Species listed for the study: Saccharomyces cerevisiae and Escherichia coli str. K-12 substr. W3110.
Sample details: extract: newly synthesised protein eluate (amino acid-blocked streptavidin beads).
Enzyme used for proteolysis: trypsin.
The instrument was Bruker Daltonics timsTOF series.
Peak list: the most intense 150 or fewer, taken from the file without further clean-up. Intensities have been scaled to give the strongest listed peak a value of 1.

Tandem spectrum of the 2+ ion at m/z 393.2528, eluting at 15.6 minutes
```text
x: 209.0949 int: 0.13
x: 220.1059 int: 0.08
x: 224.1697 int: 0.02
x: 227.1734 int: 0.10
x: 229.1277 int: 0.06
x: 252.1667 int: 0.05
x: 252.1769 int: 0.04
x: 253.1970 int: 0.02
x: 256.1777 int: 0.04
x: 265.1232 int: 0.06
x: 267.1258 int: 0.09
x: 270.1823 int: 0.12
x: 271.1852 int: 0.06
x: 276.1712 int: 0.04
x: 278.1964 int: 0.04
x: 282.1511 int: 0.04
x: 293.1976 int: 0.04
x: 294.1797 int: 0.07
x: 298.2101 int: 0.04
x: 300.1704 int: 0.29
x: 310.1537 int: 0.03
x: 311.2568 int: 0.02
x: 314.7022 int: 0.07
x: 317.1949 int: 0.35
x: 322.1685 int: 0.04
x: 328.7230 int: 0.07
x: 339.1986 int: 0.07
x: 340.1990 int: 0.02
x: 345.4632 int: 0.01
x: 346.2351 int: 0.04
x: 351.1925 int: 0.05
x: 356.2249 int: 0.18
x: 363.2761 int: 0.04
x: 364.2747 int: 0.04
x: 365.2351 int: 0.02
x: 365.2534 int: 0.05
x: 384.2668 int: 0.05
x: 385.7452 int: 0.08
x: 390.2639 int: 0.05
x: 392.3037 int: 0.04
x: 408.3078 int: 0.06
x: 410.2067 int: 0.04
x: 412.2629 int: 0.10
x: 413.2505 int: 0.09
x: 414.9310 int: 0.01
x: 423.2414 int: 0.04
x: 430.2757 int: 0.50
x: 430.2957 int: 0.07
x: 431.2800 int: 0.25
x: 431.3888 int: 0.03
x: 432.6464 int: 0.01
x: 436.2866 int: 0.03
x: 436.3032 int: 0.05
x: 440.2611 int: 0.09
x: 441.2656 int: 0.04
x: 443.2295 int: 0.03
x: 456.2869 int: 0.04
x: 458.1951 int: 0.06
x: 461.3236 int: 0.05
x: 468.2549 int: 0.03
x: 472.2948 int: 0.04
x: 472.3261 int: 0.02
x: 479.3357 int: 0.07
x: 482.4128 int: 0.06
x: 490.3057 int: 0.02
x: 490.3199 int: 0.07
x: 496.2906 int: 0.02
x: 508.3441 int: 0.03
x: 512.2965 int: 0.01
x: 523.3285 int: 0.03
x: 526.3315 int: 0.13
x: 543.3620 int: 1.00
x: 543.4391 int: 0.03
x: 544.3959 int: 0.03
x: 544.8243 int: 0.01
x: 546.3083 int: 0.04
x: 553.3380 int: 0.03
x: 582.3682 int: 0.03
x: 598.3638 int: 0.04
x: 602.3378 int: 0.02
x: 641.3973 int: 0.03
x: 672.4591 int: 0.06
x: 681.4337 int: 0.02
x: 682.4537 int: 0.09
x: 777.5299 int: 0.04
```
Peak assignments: y3 (317.1949); y4 (430.2757); y5 (543.3620); b3 (356.2249); y2-NH3 (229.1277); y3-NH3 (300.1704); y4-NH3 (413.2505); y5-NH3 (526.3315); b3-NH3 (339.1986); b5-NH3 (523.3285); internal LL (227.1734); internal LLA (298.2101); b3-NH3 13C (340.1990); y4 13C (431.2800)
Candidate: NKLLAAR
Confidence in the match: 0.75
Other contenders: none close
Neutral mass: 784.491 Da